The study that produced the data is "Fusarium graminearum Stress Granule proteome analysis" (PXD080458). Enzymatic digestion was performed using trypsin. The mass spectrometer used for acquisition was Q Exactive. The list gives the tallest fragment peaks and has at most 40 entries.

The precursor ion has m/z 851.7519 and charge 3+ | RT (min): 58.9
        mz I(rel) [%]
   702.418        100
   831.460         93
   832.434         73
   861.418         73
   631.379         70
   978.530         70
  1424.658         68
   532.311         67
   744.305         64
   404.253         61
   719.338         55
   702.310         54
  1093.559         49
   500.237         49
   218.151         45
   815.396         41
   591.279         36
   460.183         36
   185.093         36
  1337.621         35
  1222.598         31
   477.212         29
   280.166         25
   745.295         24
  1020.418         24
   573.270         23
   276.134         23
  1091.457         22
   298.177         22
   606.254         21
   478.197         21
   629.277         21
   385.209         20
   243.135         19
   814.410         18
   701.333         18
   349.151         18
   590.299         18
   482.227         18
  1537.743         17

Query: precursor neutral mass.
M = (m/z − 1.00728) × 3 = 2552.234 Da.

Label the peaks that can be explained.
* 185.093 = int PS
* 218.151 = y2+
* 243.135 = b2+
* 276.134 = int FQ
* 280.166 = int IPS-H2O
* 298.177 = int IPS
* 349.151 = int SNF
* 385.209 = int PSLS
* 404.253 = y4+
* 477.212 = int SNFQ
* 478.197 = int ESNF
* 500.237 = int PSLSD
* 532.311 = y5+
* 573.270 = b5-H2O+
* 591.279 = b5+
* 629.277 = int PSLSDE
* 631.379 = y6+
* 701.333 = b6-H2O+
* 702.310 = b6-NH3+
* 702.418 = y7+
* 719.338 = b6+
* 814.410 = b7-H2O+
* 815.396 = b7-NH3+
* 831.460 = y8+
* 861.418 = y16++
* 978.530 = y9+
* 1093.559 = y10+
* 1222.598 = y11+
* 1337.621 = y12+
* 1424.658 = y13+
* 1537.743 = y14+

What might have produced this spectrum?
IESNFQIPSLSDEDFEAVQSVAK (very strong)

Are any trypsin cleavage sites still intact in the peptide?
There are none.